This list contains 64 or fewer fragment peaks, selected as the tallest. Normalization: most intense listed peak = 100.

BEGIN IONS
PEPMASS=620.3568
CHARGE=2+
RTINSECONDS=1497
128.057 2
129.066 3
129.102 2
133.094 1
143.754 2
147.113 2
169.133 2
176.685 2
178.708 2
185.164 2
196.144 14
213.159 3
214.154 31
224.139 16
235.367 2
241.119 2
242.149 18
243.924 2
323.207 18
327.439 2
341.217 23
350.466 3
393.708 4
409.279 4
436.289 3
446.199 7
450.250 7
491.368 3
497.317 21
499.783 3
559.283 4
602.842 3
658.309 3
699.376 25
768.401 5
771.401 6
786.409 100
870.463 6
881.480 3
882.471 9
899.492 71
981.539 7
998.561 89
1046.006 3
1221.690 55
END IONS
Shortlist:
- QIVISSDRPPK - confident, 99%
Monoisotopic mass: 1238.6983 Da | Error: +0.6 ppm | Intensity explained: 79% | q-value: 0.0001
Annotation: y1 147.113, y4 497.317, y6 699.376, y7 786.409, y7++ 393.708, y9 998.561, y9++ 499.783, b2 242.149, b3 341.217, b8 899.492, b8++ 450.250, y1-H2O 129.102, y7-H2O 768.401, y9-NH3 981.539, b2-H2O 224.139, b3-H2O 323.207, b4-H2O 436.289, b8-H2O 881.480, b8-NH3 882.471, a2 214.154, internal IV-CO 185.164, internal IV 213.159, internal SSDR 446.199

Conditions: organism=Staphylococcus aureus. Insoluble protein fraction digested with trypsin by microwave-assisted digestion (60°C, 30 min), dried, dissolved in 0.1% formic acid; nanoAcquity UPLC coupled to Q Exactive, HCD fragmentation. Recorded for this sample: extract: insoluble protein fraction, trypsin digest. Proteins were digested with trypsin. Spectra were acquired on Q Exactive.